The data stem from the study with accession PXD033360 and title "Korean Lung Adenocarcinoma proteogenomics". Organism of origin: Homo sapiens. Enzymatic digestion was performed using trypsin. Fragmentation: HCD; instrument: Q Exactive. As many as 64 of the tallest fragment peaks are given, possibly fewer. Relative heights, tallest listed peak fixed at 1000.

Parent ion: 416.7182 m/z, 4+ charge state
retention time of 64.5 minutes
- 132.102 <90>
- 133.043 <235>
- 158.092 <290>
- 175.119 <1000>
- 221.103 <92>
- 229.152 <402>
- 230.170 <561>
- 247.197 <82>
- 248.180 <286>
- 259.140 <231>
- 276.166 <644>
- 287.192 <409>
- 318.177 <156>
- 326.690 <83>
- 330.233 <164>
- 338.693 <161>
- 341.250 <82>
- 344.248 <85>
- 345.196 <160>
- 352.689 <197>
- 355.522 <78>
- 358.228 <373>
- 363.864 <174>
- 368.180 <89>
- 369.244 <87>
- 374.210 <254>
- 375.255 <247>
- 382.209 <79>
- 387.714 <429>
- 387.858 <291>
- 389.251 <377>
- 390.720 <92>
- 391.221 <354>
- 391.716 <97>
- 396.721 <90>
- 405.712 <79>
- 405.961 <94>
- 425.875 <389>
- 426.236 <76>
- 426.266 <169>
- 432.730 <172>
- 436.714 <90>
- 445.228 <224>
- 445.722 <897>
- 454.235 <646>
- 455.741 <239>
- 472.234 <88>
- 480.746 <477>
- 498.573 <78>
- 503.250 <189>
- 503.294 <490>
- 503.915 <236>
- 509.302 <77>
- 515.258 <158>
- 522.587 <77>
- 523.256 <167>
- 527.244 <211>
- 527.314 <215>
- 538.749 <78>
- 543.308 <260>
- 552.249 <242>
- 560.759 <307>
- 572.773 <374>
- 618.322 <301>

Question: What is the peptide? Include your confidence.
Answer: (+229.16)-RGTC(+57.02)ADRDNLTR 98%

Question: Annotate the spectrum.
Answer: y1 175.119, b6++ 445.722, y2 276.166, cleaved tag 230.170, y4 503.294, y8++ 480.746, y6++ 387.714, b9+++ 425.875, y3 389.251, b8-NH3++ 572.773, y9++ 560.759, y5 618.322, b8+++ 387.858, y1-NH3 158.092, y9-NH3++ 552.249, immonium C(cam) 133.043, y2-NH3 259.140, y7++ 445.228, b3-NH3 527.314, b4++ 352.689, b2-NH3 426.266, b7-NH3++ 515.258, b6-H2O++ 436.714, y8-NH3++ 472.234

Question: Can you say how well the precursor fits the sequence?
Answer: We calculate m/z 416.7178, so the error is +0.8 ppm.

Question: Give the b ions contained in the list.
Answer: b4, b6, b8 and b9.